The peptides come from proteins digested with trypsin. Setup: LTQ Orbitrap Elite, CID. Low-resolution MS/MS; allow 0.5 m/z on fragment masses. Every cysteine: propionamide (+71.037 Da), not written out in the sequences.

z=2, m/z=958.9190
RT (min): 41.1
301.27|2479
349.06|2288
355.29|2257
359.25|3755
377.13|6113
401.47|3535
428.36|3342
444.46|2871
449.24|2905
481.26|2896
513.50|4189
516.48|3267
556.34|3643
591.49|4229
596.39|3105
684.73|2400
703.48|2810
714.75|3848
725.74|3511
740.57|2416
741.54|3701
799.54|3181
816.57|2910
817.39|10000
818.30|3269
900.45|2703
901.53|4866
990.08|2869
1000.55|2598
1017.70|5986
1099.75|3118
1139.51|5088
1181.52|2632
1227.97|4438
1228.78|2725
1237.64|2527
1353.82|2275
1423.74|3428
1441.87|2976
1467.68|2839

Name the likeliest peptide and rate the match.
  ERDDGEDSLTHADVNPF 0.99

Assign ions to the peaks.
377.13 (y3 +NPF); 591.49 (y5 +DV); 799.54 (y7 +HA); 900.45 (y8 +T); 816.57 (y15^2); 401.47 (b3 +ERD); 516.48 (b4 +D); 817.39 (b7 +GED); 1017.70 (b9 +SL); 1441.87 (b13); 359.25 (y3-H2O); 556.34 (b5-NH3); 1000.55 (b9-NH3); 1237.64 (b11-H2O); 1423.74 (b13-H2O); 818.30 (b7 isotope)

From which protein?
Myeloid leukemia factor 1 (Mlf1, Q9QWV4), residues 56 to 72.